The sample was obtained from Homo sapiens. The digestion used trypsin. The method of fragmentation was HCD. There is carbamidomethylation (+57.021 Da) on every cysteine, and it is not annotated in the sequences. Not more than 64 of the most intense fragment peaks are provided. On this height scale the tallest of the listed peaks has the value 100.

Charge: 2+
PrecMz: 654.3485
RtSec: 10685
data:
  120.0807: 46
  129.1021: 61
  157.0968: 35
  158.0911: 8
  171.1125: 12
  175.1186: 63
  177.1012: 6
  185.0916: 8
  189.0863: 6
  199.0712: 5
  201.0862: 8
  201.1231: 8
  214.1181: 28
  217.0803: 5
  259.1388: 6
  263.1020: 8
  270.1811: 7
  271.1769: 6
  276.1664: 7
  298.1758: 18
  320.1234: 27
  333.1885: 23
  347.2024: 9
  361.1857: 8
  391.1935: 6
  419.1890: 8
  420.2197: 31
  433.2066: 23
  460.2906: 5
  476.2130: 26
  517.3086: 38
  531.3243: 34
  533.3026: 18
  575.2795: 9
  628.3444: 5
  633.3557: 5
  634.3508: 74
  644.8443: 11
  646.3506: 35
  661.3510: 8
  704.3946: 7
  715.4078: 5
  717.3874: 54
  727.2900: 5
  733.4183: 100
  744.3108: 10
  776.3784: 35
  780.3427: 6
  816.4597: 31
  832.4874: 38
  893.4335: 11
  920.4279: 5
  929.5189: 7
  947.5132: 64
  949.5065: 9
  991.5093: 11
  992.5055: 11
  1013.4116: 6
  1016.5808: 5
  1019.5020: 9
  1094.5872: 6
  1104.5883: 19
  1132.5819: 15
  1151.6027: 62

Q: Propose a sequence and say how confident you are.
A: (+43.01)-IGFDVVTLSGTR (confident, 99%)

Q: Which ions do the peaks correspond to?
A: 120.08 [immonium F] | 129.10 [a1] | 157.10 [b1] | 158.09 [y1-NH3] | 175.12 [y1] | 201.12 [VT internal] | 214.12 [b2] | 259.14 [y2-NH3] | 263.10 [FD internal] | 276.17 [y2] | 320.12 [GFD internal] | 333.19 [y3] | 361.19 [b3] | 419.19 [GFDV internal] | 420.22 [y4] | 476.21 [b4] | 533.30 [y5] | 575.28 [b5] | 634.35 [y6] | 715.41 [y7-H2O] | 733.42 [y7] | 832.49 [y8] | 947.51 [y9] | 1094.59 [y10] | 1151.60 [y11]
Probably co-isolated: DTNGENIAESLVAEGLATR (3+), giving 217.08 [b2] | 347.20 [y3] | 460.29 [y4] | 517.31 [y5] | 646.35 [y6] | 717.39 [y7] | 744.31 [b7] | 816.46 [y8]